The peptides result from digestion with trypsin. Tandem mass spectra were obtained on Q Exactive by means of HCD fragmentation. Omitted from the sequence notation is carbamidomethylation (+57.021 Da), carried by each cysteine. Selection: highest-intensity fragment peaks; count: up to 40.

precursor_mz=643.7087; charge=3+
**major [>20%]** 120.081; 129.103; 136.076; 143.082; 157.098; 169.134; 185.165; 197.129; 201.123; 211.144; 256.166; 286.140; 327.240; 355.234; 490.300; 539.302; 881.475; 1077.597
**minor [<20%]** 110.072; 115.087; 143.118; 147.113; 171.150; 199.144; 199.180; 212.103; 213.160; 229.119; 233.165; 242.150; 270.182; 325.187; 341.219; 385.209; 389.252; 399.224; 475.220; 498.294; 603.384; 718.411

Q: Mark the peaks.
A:
  115.087 a2
  129.103 y1-H2O
  136.076 imm Y
  143.082 b2
  147.113 y1
  157.098 VG internal
  169.134 PV-CO internal
  171.150 VV-CO internal
  185.165 IV-CO internal
  197.129 PV internal
  199.144 VV internal
  201.123 VE-CO internal
  211.144 LP internal
  213.160 IV internal
  229.119 VE internal
  256.166 b3
  286.140 GVE internal
  327.240 a4
  355.234 b4
  385.209 VGVE internal
  389.252 y2
  399.224 GVEL internal
  475.220 PVYD internal
  490.300 y3
  539.302 y8 2+
  603.384 y4
  718.411 y5
  881.475 y6
  1077.597 y8

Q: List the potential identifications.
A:
1) AAIVVGVELPVYDITK[GG]K (0.99)

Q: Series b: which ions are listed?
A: b2, b3 and b4.

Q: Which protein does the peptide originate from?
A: Kidney mitochondrial carrier protein 1 (SLC25A30, Q5SVS4), residues 172 to 188 (not unique: other genes encoding it, 1).